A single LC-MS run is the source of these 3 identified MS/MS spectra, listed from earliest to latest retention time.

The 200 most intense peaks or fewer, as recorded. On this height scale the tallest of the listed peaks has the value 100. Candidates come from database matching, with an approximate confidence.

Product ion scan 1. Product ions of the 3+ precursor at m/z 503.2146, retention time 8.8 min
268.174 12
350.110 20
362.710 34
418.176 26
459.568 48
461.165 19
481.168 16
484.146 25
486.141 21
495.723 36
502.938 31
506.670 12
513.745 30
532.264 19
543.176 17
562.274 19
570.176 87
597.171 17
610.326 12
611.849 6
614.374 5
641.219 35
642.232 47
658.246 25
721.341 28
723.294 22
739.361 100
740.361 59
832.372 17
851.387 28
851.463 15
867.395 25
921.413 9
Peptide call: HDDDSAQEC(cam)FRK (confidence 0.90)
Molecular formula: C60H90N20O24S
Stretches of unproven order: H1-S5, E8-K12
Annotation:
ion	m/z
b3-H2O	350.11
b5	570.18
b6	641.22
y5-H2O	721.34
y5	739.36
y5 iso1	740.36
y7-NH3	921.41

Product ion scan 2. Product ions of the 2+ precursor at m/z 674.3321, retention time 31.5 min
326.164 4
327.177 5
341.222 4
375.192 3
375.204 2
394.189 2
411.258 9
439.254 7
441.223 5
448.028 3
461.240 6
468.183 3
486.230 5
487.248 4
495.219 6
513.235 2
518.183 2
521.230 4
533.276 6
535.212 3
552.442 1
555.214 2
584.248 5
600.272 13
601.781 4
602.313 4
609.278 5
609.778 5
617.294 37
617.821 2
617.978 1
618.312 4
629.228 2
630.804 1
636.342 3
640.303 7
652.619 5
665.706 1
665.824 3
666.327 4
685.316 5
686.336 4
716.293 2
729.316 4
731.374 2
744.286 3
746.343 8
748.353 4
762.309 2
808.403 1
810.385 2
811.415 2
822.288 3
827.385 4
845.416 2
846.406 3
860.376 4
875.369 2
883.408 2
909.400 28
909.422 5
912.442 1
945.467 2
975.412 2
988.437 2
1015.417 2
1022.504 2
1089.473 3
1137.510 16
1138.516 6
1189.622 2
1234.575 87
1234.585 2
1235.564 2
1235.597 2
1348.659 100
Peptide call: IPDIYENQNNK (confidence 0.99)
Molecular formula: C58H90N16O21
Stretches of unproven order: N9-K11
Annotation:
ion	m/z
y3	375.20
a4	411.26
b4	439.25
y4-NH3	486.23
YENQ internal	535.21
y5-NH3	600.27
b5	602.31
y10-NH3++	609.28
y10-NH3++ iso1	609.78
y5	617.29
prec-NH3++	665.82
prec-NH3++ iso1	666.33
y6-NH3	729.32
b6	731.37
y6	746.34
b7-H2O	827.39
b7	845.42
y7	909.40
y8	1022.50
y9	1137.51
y9 iso1	1138.52
y10	1234.58

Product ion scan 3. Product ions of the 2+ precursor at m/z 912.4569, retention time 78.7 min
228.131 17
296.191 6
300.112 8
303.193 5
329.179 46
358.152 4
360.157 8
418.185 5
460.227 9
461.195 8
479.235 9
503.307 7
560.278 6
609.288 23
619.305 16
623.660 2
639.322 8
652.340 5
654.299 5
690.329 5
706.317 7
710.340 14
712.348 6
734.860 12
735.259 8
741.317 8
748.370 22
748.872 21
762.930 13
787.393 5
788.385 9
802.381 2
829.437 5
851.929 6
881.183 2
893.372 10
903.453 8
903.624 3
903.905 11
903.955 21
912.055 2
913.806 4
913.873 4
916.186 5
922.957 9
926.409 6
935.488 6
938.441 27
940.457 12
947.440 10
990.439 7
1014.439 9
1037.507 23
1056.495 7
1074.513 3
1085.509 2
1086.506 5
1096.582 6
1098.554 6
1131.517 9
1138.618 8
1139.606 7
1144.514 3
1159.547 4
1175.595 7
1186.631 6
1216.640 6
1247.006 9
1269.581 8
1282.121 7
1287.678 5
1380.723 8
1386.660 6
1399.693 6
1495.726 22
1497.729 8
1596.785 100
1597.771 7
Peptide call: NITPDFVVDITGFEEK (confidence 0.90)
Molecular formula: C83H126N18O28
Stretches of unproven order: N1-I2, P4-V7, D9-I10, G12-K16
Annotation:
ion	m/z
b2	228.13
b3	329.18
y10-NH3++	560.28
y5	609.29
y6	710.34
y13++	748.37
y13++ iso1	748.87
b7	787.39
prec-H2O++	903.45
prec-NH3++	903.96
y8	938.44
y9	1037.51
b10-H2O	1096.58
y13	1495.73
y14	1596.79

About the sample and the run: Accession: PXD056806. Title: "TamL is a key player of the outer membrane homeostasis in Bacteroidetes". Sample organism: Flavobacterium johnsoniae. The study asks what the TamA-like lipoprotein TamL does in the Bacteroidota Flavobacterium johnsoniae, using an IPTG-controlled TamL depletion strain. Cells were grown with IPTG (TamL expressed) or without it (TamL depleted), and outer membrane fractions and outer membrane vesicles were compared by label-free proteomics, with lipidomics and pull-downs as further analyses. The sample: medium: CYE medium. Cleaved with trypsin. Spectra were acquired on timsTOF Pro.